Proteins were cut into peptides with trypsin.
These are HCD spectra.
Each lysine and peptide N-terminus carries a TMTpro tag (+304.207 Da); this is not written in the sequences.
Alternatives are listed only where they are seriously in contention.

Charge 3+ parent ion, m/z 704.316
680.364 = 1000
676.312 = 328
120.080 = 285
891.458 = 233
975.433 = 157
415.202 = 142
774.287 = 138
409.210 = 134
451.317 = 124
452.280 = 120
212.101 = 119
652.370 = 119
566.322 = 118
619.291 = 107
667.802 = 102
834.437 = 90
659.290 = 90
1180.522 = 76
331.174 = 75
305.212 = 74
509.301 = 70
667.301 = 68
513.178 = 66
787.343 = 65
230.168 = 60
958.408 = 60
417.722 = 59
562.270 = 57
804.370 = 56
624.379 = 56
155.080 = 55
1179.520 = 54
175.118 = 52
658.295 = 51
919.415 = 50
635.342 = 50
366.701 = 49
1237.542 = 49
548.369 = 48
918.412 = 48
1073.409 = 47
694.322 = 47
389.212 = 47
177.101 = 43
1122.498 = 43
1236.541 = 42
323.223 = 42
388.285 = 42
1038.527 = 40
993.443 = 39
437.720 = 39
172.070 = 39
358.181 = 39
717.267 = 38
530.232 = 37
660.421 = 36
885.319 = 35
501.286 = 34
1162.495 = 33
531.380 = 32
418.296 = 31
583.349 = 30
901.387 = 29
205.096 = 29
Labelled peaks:
m/z 175.118: y1 +R
m/z 513.178: y4 +GNS[Phospho]
m/z 717.267: y6 +GF
m/z 774.287: y7 +G
m/z 1073.409: y10 +GNQ
m/z 452.280: b1 +F
m/z 509.301: b2 +G
m/z 566.322: b3 +G
m/z 680.364: b4 +N
m/z 834.437: b6 +PG
m/z 891.458: b7 +G
m/z 1038.527: b8 +F
m/z 358.181: y3-H3PO4
m/z 415.202: y4-H3PO4
m/z 562.270: y5-H3PO4
m/z 619.291: y6-H3PO4
m/z 676.312: y7-H3PO4
m/z 804.370: y8-H3PO4
m/z 885.319: y8-NH3
m/z 918.412: y9-H3PO4
m/z 975.433: y10-H3PO4
m/z 1122.498: y11-H3PO4
m/z 1179.520: y12-H3PO4
m/z 1236.541: y13-H3PO4
m/z 667.301: y14-H3PO4²⁺
m/z 652.370: a4
m/z 155.080: internal-PG
m/z 172.070: internal-GN
m/z 177.101: internal-GF-CO
m/z 205.096: internal-GF
m/z 212.101: internal-NP
m/z 530.232: internal-PGGFGN
m/z 120.080: imm F
m/z 305.212: whole tag
m/z 667.802: y14-H3PO4²⁺ M+1
m/z 919.415: y9-H3PO4 M+1
m/z 1180.522: y12-H3PO4 M+1
m/z 1237.542: y13-H3PO4 M+1
Likeliest peptide: FGGNPGGFGNQGGFGNS[Phospho]R, secure
Chemical formula: C82[13C]7H129N26[15N]2O30P | Bonds covered: 11 of 17 | Residues the ladder does not order: P5-G6, G9-Q11, G13-F14, G15-S17